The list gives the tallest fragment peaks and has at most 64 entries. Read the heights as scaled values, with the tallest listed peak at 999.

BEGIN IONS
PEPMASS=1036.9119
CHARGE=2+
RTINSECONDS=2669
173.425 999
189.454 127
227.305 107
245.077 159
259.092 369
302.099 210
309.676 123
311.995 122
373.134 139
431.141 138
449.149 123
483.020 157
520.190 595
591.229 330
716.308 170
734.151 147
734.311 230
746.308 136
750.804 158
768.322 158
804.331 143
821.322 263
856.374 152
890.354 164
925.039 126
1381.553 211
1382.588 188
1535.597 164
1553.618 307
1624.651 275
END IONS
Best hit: SHYSSTASSGASEETAAGDEE [fairly high, 90%]
PTMs: none
Monoisotopic mass: 2071.8090 Da
Share of listed intensity explained: 60%
Bonds covered: 6 of 20
Species: Enterocloster hominis
Measured neutral mass: 2071.809 Da
Interpreted peaks: 449.149: y4, 520.190: y5, 591.229: y6, 821.322: y8, 734.311: b7, 1381.553: b14, 1553.618: b16, 1624.651: b17, 259.092: y2-H2O, 431.141: y4-H2O, 716.308: b7-H2O, 890.354: b9-H2O, 1535.597: b16-H2O, 768.322: b16-H2O(2+), 245.077: int(DE), 302.099: int(GDE), 373.134: int(AGDE)

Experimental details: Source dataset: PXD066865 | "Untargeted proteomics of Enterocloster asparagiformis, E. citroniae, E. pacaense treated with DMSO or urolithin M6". Experimental condition: material: cell lysate; treatment: vehicle (DMSO); time: 4 h. Enzyme: trypsin. Mass spectrometer: Orbitrap Fusion.